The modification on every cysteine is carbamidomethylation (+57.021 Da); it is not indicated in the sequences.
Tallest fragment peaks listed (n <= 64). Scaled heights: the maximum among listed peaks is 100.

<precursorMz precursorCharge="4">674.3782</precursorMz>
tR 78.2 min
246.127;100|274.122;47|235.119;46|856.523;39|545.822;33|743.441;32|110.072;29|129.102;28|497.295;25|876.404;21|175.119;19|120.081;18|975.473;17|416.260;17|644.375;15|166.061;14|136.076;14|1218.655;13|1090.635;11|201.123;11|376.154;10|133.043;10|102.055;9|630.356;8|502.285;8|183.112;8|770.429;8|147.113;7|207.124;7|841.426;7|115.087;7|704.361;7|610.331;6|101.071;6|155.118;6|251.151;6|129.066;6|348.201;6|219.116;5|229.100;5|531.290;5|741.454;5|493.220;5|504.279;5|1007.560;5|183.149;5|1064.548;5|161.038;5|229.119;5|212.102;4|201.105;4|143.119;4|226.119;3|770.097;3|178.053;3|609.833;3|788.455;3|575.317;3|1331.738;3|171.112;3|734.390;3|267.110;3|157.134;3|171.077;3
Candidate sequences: {"CIIPNHEKKAGKLDPHLVLDQLR": "90%"}
Formula: C119H200N36O33S | Monoisotopic mass: 2693.4799 Da | Bonds covered: 10 of 22 | Source protein: Myosin-9 (MYH9, P35579) | Stretches of unproven order: C1-I2, P4-D14, Q21-L22
Assignments: 101.071 imm(Q) | 102.055 imm(E) | 110.072 imm(H) | 129.066 int(AG) | 133.043 a1 | 175.119 y1 | 201.123 int(LD-28) | 207.124 int(PH-28) | 212.102 int(PN) | 229.119 int(LD) | 235.119 int(PH) | 246.127 a2 | 251.151 int(HL) | 267.110 int(HE) | 274.122 b2 | 348.201 int(PHL) | 416.260 y3 | 497.295 y8(2+) | 531.290 y4 | 545.822 y9(2+) | 644.375 y5 | 734.390 int(PNHEKK) | 743.441 y6 | 770.097 y20(3+) | 770.429 y20(3+) isotope | 856.523 y7 | 975.473 b8-17 | 1090.635 y9

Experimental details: Species of origin: Homo sapiens. The sample: material: peripheral blood mononuclear cells; treatment: untreated control; extract: cytoplasmic proteins; method: LC-MS/MS, Q Exactive. The digestion used trypsin. Acquired with HCD fragmentation.